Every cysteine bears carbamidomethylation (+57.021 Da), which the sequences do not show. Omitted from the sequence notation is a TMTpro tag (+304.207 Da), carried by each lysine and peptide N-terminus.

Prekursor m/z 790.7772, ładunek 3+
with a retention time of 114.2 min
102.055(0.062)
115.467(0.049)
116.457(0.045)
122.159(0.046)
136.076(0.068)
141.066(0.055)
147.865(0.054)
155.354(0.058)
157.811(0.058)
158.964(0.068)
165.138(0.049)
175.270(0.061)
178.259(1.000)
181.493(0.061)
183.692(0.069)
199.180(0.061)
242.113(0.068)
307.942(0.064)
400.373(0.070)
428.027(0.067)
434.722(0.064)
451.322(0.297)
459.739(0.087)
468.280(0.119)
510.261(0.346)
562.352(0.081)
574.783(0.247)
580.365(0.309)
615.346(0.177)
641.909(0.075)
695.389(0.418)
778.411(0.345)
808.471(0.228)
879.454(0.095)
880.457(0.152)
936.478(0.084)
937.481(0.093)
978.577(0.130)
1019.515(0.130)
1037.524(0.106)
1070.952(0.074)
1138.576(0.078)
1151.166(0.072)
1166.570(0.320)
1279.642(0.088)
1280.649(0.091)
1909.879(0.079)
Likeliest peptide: YFYTGTEILGLIDEK
Estimated confidence: 0.99
Chemical formula: C99[13C]14H174N18[15N]4O32
Theoretical neutral mass: 2369.3016 Da
Explained intensity: 51%
Cleavages seen: 13 of 14
Stretches of unproven order: G10-L11
Ions assigned: 451.32 (y1 +K); 580.37 (y2 +E); 695.39 (y3 +D); 808.47 (y4 +I); 978.58 (y6 +GL); 468.28 (b1 +Y); 615.35 (b2 +F); 778.41 (b3 +Y); 879.45 (b4 +T); 936.48 (b5 +G); 1037.52 (b6 +T); 1166.57 (b7 +E); 1279.64 (b8 +I); 562.35 (y2-H2O); 1019.52 (b6-H2O); 1138.58 (a7); 102.06 (E immonium); 136.08 (Y immonium); 937.48 (b5 13C); 1280.65 (b8 13C)

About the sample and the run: The sample under study is from Mus musculus. The sample: material: heart. Cleavage enzyme: trypsin. The peptide ions were fragmented by HCD; the mass spectrometer was Orbitrap Fusion Lumos.